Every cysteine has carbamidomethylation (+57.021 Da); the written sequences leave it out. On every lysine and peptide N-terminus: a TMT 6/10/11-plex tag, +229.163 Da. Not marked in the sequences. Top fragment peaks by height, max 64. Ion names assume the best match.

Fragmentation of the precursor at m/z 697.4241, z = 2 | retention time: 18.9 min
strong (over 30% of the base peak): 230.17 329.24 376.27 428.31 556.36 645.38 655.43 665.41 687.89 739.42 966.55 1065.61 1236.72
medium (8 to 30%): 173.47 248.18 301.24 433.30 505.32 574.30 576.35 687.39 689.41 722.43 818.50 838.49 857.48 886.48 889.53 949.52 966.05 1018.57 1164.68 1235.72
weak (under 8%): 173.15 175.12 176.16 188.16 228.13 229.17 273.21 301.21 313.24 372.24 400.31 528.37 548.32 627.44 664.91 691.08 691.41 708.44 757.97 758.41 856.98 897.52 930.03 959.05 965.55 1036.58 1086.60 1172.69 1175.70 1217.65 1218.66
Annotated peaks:
| m/z | ion |
|---|---|
| 230.17 | whole tag |
| 966.55 | y6 |
| 376.27 | y1 |
| 739.42 | y4 |
| 1065.61 | y7 |
| 329.24 | b1 |
| 556.36 | b3 |
| 655.43 | b4 |
| 428.31 | b2 |
| 576.35 | y3 |
| 301.24 | a1 |
| 838.49 | y5 |
| 818.50 | b5 |
| 505.32 | y2 |
| 1018.57 | b7 |
| 889.53 | b6 |
| 949.52 | y6-NH3 |
| 627.44 | a4 |
| 528.37 | a3 |
| 400.31 | a2 |
| 228.13 | VQ internal |
What it could be:
1. VVQVYAEK: 0.99
Mods: only the fixed ones; Calculated mass: 1392.8382 Da; Precursor error: -3.3 ppm; Cleavages seen: 7 of 7

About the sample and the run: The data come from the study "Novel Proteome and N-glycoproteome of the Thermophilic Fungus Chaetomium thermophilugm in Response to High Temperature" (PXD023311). This sample is of Thermochaetoides thermophila origin. The sample: strain: CGMCC 3.17990; material: mycelium; medium: CCM medium; time: 3 days growth; temperature: 30, 50 and 55 °C mixed in one TMT set; fraction: 8. Digestion enzyme: trypsin. The spectra come from Q Exactive Plus, and fragmentation was by HCD.